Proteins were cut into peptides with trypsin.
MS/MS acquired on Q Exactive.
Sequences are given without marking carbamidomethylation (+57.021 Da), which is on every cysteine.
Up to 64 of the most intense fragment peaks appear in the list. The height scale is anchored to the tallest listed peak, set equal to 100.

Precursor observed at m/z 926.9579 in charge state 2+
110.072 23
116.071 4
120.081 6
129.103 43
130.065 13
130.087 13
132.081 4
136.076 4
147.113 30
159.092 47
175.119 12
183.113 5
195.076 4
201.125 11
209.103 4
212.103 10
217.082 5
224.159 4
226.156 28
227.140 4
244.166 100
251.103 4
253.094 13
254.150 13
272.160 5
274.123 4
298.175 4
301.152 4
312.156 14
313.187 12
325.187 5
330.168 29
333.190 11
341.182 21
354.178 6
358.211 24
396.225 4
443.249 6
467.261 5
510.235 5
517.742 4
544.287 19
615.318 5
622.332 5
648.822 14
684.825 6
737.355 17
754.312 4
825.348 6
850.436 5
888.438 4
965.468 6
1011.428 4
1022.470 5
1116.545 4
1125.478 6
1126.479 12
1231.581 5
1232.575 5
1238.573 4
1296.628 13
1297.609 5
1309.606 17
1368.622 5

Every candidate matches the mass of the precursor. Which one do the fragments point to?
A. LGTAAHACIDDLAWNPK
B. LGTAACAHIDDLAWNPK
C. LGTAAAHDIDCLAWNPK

Result: C, LGTAAAHDIDCLAWNPK.

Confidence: 99%
Identified fragments: 147.113 y1; 244.166 y2; 358.211 y3; 544.287 y4; 615.318 y5; 888.438 y7; 1116.545 y9; 1231.581 y10; 1368.622 y11; 684.825 y11^2; 272.160 b3; 622.332 b7; 737.355 b8; 850.436 b9; 965.468 b10; 1125.478 b11; 1238.573 b12; 1309.606 b13; 129.103 y1-H2O; 130.087 y1-NH3; 226.156 y2-H2O; 227.140 y2-NH3; 341.182 y3-NH3; 254.150 b3-H2O; 325.187 b4-H2O; 396.225 b5-H2O; 467.261 b6-H2O; 209.103 internal-AH; 212.103 internal-NP; 253.094 internal-HD; 274.123 internal-CL; 301.152 internal-GTAA; 110.072 imm(H); 159.092 imm(W); 1232.575 y10 iso1